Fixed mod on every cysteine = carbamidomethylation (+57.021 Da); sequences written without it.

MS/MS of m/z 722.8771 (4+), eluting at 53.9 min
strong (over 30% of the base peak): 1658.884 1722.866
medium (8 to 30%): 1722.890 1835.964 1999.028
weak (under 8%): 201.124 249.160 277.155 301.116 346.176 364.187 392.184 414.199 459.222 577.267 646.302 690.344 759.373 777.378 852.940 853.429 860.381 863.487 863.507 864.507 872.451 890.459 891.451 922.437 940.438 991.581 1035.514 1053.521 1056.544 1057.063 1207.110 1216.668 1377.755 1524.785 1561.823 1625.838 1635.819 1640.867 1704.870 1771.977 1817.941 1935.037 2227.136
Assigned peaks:
863.51  y7
1377.76  y11
1524.79  y12
1625.84  y13
1722.89  y14
1835.96  y15
1999.03  y16
2227.14  y18
201.12  b2
364.19  b3
777.38  b7
890.46  b8
1053.52  b9
1561.82  y13-CH4SO
1658.88  y14-CH4SO
1704.87  y14-H2O
852.94  y14-H2O++
853.43  y14-NH3++
1771.98  y15-CH4SO
1817.94  y15-H2O
1935.04  y16-CH4SO
346.18  b3-H2O
759.37  b7-H2O
872.45  b8-H2O
1035.51  b9-H2O
249.16  int YL-CO
277.16  int YL
301.12  int GQD
392.18  int DLY
414.20  int LGQD
Likeliest peptide: ISYLGQDLYIPTM[Oxidation]EQEKPVHELIR (confidence 90%)
Mods: oxidation on M13; Elemental formula: C130H206N32O40S; Protein: Branched-chain-amino-acid aminotransferase (Bcat, Q9VYD5); Residues: 400-423; Protein's organism: Drosophila melanogaster; Observed mass: 2887.479 Da; Residues the ladder does not order: I1-S2, L4-Q6, E14-K17, P18-R24

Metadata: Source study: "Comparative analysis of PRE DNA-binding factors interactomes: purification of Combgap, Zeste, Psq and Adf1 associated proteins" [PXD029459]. In terms of species, the sample is from Drosophila melanogaster. Proteolytic enzyme: trypsin. The mass spectrometer was Orbitrap Fusion Lumos.